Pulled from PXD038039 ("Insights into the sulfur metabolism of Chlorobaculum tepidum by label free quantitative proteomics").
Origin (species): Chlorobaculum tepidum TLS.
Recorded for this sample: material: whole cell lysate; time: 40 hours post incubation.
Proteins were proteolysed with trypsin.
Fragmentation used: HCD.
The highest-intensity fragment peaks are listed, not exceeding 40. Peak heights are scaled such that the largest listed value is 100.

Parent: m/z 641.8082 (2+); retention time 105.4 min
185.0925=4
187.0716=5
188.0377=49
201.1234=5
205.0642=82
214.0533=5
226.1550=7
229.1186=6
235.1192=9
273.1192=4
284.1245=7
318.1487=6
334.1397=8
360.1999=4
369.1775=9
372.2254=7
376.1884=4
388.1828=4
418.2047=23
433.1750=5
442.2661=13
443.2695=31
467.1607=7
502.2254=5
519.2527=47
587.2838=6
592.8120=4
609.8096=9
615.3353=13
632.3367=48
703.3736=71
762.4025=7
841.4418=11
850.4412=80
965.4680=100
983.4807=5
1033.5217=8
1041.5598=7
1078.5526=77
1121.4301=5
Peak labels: 418.20 is y4; 519.25 is y5 +T; 632.34 is y6 +I; 703.37 is y7 +A; 850.44 is y8 +F; 965.47 is y9 +D; 1078.55 is y10 +I; 205.06 is b2 +GM(ox); 318.15 is b3 +I; 433.18 is b4 +D; 273.12 is y2-NH3; 502.23 is y5-NH3; 369.18 is b4-CH4SO; 587.28 is b6-CH4SO; 609.81 is parent-CH4SO 2+; 187.07 is int AD; 201.12 is int ID-CO; 229.12 is int ID; 334.14 is int DFA; 376.19 is int IDF
Best hit: GM(ox)IDFAITGADR (99%)
Mods: oxidation on M2; Calculated monoisotopic mass: 1281.6023 Da; Mass error: -0.4 ppm; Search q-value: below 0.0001; From protein: Methylthioribose-1-phosphate isomerase (mtnA, Q8KBH1); Protein positions: 235-246; Taxon: Chlorobaculum tepidum